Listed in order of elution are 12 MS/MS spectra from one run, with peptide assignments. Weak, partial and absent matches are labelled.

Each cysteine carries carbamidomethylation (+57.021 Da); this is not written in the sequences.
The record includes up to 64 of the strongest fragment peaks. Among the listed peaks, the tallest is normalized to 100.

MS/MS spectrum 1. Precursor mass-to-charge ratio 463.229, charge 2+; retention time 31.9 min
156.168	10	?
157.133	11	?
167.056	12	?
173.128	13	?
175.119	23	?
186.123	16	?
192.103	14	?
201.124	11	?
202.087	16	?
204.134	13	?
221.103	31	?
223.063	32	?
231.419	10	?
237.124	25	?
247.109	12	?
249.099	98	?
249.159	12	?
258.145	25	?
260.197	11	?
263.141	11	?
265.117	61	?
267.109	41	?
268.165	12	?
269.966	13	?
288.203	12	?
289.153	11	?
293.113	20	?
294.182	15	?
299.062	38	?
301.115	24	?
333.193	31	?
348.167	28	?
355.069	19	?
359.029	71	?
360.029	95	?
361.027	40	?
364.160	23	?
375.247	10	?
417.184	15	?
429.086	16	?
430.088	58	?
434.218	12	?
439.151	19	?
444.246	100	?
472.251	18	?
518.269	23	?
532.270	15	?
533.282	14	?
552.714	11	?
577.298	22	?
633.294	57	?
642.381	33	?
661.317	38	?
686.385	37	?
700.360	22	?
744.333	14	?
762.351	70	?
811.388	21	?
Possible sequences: unknown

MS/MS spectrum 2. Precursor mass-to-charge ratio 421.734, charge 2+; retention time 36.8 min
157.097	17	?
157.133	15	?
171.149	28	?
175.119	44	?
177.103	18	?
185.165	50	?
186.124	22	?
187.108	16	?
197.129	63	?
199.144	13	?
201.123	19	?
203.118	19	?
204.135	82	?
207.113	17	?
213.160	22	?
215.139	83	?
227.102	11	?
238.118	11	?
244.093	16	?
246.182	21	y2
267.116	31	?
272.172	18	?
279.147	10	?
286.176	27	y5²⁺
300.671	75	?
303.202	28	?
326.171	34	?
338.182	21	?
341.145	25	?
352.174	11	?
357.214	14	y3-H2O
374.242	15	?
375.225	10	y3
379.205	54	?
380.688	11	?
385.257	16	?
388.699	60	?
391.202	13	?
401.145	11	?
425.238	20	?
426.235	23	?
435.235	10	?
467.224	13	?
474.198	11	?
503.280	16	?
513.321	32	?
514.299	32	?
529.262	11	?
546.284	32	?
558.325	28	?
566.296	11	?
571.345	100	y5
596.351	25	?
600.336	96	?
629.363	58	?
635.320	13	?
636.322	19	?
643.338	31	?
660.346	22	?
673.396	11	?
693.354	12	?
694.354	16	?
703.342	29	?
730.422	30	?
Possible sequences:
1. GDVPVEVK (prob. 40%)

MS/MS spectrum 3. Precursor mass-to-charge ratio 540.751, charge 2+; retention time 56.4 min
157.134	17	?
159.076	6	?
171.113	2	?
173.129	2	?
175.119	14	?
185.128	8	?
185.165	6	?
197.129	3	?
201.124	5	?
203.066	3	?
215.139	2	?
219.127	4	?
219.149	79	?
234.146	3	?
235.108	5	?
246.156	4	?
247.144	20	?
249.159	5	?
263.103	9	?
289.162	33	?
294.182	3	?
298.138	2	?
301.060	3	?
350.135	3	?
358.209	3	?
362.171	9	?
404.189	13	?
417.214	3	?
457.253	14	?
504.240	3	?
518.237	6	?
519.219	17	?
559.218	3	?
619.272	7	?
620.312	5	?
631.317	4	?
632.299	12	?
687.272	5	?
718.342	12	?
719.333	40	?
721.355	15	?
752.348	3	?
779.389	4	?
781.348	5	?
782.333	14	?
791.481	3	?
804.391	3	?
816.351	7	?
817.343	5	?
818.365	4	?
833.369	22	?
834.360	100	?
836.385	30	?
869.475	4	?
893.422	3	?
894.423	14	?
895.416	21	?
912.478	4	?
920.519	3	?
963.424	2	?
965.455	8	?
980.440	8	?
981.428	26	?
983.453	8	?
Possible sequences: unknown

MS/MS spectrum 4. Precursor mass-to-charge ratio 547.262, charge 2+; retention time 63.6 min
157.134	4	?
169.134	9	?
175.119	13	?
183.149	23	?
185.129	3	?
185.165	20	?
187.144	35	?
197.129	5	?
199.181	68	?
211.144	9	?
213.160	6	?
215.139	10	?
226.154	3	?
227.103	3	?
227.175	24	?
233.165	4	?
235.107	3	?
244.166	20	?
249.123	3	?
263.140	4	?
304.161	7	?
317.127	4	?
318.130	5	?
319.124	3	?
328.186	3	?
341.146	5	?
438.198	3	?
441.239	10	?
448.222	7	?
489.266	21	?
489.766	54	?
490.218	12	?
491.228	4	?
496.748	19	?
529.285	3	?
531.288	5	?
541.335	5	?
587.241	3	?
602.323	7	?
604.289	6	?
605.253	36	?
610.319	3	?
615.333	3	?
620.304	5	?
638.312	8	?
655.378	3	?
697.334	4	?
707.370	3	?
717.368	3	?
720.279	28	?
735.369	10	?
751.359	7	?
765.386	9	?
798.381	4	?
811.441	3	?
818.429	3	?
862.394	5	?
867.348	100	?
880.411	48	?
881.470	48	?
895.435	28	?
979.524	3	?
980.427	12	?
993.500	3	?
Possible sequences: no peptide assigned

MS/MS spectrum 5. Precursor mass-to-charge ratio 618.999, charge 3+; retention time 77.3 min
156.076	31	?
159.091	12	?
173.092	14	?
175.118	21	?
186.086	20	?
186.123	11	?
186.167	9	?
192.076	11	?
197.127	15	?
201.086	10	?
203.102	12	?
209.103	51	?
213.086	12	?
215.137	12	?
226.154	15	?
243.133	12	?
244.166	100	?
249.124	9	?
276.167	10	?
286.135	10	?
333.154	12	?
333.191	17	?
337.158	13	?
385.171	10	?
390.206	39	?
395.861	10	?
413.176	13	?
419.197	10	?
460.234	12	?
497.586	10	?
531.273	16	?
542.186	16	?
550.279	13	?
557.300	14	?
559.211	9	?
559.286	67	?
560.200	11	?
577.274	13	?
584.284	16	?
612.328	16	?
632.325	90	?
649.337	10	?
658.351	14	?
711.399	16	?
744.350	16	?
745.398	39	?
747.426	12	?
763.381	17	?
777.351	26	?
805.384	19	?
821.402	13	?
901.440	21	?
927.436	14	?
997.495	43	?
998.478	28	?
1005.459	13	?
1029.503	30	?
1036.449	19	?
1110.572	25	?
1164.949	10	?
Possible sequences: unassigned

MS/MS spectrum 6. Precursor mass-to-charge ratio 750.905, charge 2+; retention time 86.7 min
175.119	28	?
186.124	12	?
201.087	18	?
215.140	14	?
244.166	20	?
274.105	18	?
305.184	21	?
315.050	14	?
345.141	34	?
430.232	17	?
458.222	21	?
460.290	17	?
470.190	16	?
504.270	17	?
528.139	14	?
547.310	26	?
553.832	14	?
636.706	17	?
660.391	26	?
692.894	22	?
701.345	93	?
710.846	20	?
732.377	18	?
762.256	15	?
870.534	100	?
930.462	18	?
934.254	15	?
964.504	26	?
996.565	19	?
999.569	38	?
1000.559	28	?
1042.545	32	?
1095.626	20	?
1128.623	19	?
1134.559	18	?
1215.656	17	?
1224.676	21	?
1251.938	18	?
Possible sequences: unassigned
Several fragments fit a peptide of similar m/z: IGNSEEPIIIETGK, 2+, precursor 750.41. Ions: y3 305.18, y5 547.31, y6 660.39, y8 870.53, y9 999.57

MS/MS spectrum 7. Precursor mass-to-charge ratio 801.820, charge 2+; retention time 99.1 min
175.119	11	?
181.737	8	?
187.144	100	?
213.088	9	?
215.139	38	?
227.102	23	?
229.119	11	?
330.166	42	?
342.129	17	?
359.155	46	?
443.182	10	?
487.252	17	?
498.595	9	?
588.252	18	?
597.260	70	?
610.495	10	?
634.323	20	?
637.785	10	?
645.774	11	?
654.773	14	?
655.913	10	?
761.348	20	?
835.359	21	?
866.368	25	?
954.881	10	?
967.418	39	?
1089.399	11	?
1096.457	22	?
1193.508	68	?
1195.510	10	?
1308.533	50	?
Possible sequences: no reliable match

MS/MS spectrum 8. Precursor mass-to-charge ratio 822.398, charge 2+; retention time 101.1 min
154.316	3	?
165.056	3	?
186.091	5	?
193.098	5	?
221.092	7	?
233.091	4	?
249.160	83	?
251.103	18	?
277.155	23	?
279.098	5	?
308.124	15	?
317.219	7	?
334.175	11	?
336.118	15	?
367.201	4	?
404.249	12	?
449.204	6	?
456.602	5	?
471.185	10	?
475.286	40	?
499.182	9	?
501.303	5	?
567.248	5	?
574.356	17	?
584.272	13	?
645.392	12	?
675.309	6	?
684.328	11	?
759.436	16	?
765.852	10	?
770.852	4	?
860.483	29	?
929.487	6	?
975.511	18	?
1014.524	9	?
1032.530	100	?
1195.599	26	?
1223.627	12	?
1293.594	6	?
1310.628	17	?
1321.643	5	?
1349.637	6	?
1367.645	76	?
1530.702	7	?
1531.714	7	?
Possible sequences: unassigned

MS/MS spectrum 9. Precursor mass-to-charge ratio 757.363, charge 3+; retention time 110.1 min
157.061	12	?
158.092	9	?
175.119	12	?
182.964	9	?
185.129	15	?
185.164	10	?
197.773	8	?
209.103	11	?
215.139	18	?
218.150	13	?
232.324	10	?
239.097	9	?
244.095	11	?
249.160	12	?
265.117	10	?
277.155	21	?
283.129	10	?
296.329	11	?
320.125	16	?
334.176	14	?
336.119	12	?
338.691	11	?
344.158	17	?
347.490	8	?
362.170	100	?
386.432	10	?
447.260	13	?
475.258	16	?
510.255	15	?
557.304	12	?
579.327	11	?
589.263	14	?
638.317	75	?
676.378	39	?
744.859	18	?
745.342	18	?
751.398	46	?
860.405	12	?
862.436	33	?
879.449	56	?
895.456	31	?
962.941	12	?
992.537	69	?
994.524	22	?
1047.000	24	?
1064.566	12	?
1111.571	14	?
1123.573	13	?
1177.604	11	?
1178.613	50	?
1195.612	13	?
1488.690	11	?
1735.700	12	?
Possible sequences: none found

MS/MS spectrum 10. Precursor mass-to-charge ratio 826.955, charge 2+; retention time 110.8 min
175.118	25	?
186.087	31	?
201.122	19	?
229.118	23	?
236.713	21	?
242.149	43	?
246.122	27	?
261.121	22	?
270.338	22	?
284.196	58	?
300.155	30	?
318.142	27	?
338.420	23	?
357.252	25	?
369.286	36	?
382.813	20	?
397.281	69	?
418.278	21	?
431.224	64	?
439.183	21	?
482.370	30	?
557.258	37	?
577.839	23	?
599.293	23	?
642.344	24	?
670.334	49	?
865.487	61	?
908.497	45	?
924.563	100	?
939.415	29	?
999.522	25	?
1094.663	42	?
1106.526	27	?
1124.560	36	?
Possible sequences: no reliable match

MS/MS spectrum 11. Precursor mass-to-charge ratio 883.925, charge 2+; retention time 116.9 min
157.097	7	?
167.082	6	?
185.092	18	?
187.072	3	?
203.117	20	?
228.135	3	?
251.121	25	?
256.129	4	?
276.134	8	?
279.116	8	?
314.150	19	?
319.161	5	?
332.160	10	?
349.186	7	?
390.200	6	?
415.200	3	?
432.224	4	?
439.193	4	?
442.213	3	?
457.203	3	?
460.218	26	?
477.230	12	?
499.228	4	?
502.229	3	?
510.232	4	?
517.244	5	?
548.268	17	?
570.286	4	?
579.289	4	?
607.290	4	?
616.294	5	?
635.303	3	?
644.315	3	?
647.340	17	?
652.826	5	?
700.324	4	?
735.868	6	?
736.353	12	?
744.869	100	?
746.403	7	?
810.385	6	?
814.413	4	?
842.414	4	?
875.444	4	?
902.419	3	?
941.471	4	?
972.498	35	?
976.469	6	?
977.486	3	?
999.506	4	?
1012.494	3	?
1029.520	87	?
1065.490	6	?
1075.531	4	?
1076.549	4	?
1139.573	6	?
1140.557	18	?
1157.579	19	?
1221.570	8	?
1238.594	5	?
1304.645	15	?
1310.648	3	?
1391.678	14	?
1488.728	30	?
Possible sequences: none found

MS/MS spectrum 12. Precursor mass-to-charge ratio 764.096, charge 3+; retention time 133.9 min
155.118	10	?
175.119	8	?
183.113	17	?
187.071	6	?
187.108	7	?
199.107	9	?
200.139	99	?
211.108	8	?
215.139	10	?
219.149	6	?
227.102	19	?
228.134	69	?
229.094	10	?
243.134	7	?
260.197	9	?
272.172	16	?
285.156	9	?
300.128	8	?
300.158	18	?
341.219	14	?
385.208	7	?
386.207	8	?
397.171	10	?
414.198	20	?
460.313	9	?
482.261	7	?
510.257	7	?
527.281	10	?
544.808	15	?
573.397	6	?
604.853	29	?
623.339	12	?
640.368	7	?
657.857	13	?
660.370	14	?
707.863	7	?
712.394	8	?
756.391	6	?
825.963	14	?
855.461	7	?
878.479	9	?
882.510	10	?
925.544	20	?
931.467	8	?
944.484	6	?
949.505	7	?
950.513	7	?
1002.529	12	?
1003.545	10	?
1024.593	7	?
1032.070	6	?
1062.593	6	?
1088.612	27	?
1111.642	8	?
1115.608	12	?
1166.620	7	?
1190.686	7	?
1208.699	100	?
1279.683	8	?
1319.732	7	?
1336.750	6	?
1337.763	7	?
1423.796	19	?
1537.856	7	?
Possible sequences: unassigned

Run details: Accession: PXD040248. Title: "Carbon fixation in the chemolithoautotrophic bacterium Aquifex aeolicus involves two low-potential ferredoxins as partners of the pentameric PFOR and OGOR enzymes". The sample is from Aquifex aeolicus. Conditions of this sample: strain: VF5; material: cells; medium: SME mineral medium with thiosulfate under H2/CO2; time: late exponential phase; extract: total protein extract (5% SDS), S-Trap digestion. Proteins were proteolysed with trypsin. Fragmentation: HCD; instrument: Q Exactive.